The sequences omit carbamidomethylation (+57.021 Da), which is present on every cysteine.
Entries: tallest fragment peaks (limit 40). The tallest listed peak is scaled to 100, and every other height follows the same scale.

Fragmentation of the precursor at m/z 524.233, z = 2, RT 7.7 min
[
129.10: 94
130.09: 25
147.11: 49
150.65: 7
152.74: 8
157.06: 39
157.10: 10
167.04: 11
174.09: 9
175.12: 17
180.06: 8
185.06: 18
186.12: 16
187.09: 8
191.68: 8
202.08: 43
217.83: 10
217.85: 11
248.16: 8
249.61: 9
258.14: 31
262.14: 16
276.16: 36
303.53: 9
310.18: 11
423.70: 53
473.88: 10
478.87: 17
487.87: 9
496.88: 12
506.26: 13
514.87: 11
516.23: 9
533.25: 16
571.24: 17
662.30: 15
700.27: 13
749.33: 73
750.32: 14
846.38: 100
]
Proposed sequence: SNPSEQEEK (very high, 99%)
Modified residues: none | Elemental formula: C41H66N12O20 | Explained intensity: 66% | Bonds covered: 6 of 8 | Organism: Mus musculus | Observed mass: 1046.451 Da | Order not fixed by the main ion series: S1-N2, Q6-E7
Ion assignments:
m/z 129.10: y1-H2O
m/z 130.09: y1-NH3
m/z 147.11: y1
m/z 174.09: a2
m/z 185.06: b2-NH3
m/z 202.08: b2
m/z 258.14: y2-H2O
m/z 276.16: y2
m/z 423.70: y7^2+
m/z 516.23: y4-NH3
m/z 533.25: y4
m/z 571.24: int(PSEQE)
m/z 662.30: y5
m/z 749.33: y6
m/z 846.38: y7

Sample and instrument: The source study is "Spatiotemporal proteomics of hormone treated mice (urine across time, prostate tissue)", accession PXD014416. Biological source: Mus musculus. The sample: material: prostate; treatment: untreated; time: 8 weeks. The proteins had been digested by trypsin. Which instrument and fragmentation? Q Exactive and HCD.